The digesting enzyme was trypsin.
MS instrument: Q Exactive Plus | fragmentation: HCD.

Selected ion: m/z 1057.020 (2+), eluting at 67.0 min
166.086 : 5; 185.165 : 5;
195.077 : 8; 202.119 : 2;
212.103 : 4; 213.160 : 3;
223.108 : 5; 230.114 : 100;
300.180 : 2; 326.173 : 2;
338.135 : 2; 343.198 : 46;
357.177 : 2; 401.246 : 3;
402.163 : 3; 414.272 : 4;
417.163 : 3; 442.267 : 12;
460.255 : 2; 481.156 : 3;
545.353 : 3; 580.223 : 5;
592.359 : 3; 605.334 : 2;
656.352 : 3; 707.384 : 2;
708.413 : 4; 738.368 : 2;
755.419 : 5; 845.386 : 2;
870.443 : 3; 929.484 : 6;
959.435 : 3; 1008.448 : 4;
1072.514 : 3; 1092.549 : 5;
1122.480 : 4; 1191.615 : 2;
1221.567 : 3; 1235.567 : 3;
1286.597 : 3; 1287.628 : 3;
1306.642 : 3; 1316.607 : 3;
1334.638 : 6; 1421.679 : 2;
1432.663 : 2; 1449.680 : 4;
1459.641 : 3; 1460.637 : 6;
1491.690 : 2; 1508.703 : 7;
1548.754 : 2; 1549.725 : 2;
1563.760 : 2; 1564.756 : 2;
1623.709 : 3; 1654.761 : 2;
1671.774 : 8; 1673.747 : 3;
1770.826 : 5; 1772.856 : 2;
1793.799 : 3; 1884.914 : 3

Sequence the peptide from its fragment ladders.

Neutral mass 2112.025 Da (precursor m/z 1057.020, 2+).

Reading from the C-terminal end, the y series starts at water plus a proton (19.018):
y1 166.086: +147.068 = F
y2 223.108: +57.022 = G
y3 338.135: +115.027 = D
y? 929.484: +591.349 = a stretch of undetermined residues
y? 1092.549: +163.065 = Y
y? 1191.615: +99.066 = V
y? 1306.642: +115.027 = D
y? 1421.679: +115.037 = D
y? 1508.703: +87.024 = S
y? 1671.774: +163.071 = Y
y? 1770.826: +99.052 = V
The whole peptide (MH+) lies 342.21 above the last y ion, matching a stretch of undetermined residues

From the N-terminus, the b series, with one proton (1.007) as its origin:
b2 230.114: +229.107 = a gap that may be Q + T (this step gives no order)
b3 343.198: +113.084 = L/I
b4 442.267: +99.069 = V
b5 605.334: +163.067 = Y

Partial sequence: (229.107 Da)LVYSDDVY(591.349 Da)DGF. I and L are not distinguished.

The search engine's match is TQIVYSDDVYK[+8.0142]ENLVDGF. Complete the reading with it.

229.107 Da is TQ, whose residues add up to 229.106.
591.349 Da is K[+8.0142]ENLV, whose residues add up to 591.347.
Peptide mass: 2112.014 Da (calculated).

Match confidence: 99%
Peak assignments:
* 230.114 = b2
* 343.198 = b3
* 442.267 = b4
* 1671.774 = y14
* 1508.703 = y13
* 929.484 = y8
* 1092.549 = y9
* 223.108 = y2
* 166.086 = y1
* 1770.826 = y15
* 185.165 = internal IV-CO
* 212.103 = b2-H2O
* 414.272 = a4
* 213.160 = internal IV
* 481.156 = internal YSDD
* 417.163 = internal SDDV
* 1306.642 = y11
* 300.180 = internal YK[+8.0142]
* 357.177 = internal ENL
* 202.119 = a2
* 605.334 = b5
* 1421.679 = y12
* 338.135 = y3
* 1432.663 = b12-NH3
* 326.173 = b3-NH3
* 1191.615 = y10